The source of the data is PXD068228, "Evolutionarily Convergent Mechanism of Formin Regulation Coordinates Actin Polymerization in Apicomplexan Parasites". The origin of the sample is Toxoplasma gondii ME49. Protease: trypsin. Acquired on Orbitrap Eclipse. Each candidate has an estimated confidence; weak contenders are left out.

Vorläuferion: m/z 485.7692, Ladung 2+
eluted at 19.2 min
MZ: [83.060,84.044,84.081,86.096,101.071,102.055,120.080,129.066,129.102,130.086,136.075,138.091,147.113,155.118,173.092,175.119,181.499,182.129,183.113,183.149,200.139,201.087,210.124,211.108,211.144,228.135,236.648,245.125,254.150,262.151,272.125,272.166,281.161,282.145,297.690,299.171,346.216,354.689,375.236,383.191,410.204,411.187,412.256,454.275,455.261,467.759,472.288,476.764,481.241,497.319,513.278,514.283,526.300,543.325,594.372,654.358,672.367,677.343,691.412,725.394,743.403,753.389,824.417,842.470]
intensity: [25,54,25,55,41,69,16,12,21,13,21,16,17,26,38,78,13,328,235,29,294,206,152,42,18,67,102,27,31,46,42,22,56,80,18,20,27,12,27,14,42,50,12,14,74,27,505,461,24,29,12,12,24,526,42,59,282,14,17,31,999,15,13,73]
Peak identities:
E-H2O immonium: 84.044
L/I immonium: 86.096
a1: 101.071
E immonium: 102.055
int(AE-CO): 173.092
y1: 175.119
int(PI-CO): 183.149
a2: 200.139
int(AE): 201.087
b2-H2O: 210.124
b2-NH3: 211.108
int(PI): 211.144
b2: 228.135
y4(2+): 236.648
y2-NH3: 245.125
y2: 262.151
int(AEA): 272.125
y5(2+): 272.166
b3-H2O: 281.161
b3-NH3: 282.145
b3: 299.171
y3: 375.236
b4-H2O: 410.204
b4-NH3: 411.187
y4-H2O: 454.275
y4-NH3: 455.261
y4: 472.288
precursor-H2O(2+): 476.764
b5-H2O: 481.241
y5-NH3: 526.300
y5: 543.325
y6-H2O: 654.358
y6: 672.367
y7-H2O: 725.394
y7: 743.403
y8: 842.470
Peptide candidates:
  QVAEAPISR (high, 99%)
Mods: none | Elemental formula: C41H71N13O14 | Matched intensity: 82% | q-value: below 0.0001 | Neutral mass: 969.524 Da